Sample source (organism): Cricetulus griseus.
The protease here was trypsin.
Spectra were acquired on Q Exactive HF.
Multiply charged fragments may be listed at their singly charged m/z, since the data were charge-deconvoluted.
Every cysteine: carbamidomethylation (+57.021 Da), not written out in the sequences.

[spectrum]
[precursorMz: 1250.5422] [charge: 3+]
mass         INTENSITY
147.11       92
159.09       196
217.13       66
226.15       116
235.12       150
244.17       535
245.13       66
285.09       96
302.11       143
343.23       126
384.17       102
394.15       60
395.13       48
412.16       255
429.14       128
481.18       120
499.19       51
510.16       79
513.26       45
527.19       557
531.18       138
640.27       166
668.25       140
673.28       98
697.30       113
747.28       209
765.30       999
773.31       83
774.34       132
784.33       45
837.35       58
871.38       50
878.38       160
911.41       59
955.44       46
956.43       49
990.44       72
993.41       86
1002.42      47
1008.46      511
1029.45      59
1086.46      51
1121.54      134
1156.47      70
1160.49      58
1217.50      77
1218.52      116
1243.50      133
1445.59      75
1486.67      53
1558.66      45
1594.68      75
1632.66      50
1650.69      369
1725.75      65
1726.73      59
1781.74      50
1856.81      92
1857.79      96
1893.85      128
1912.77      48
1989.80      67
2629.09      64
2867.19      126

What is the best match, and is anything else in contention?
1. [Gln->pyro-Glu]-QNWDLGSATDILCHMMPFYSYDIPHTCGPDPK (99%)

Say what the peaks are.
147.11 y1; 159.09 imm. W; 217.13 internal PF-CO; 226.15 y2-H2O; 235.12 internal PH; 244.17 y2; 245.13 internal PF; 302.11 internal WD; 384.17 a3; 394.15 b3-H2O; 395.13 b3-NH3; 412.16 b3; 429.14 internal CHM; 510.16 b4-NH3; 513.26 y5; 527.19 b4; 640.27 b5; 697.30 b6; 773.31 internal PFYSYD; 774.34 y7; 784.33 b7; 837.35 b8-H2O; 911.41 y8; 956.43 b9; 990.44 y9-H2O; 1008.46 y9; 1121.54 y10; 1218.52 y20-NH3²⁺; 1486.67 y13; 1594.68 b14; 1725.75 b15; 1856.81 b16; 1893.85 y16; 2629.09 b22

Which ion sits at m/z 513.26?
m/z 513.26 is labelled y5, which refers to the last 5 residues (GPDPK), charge 1+.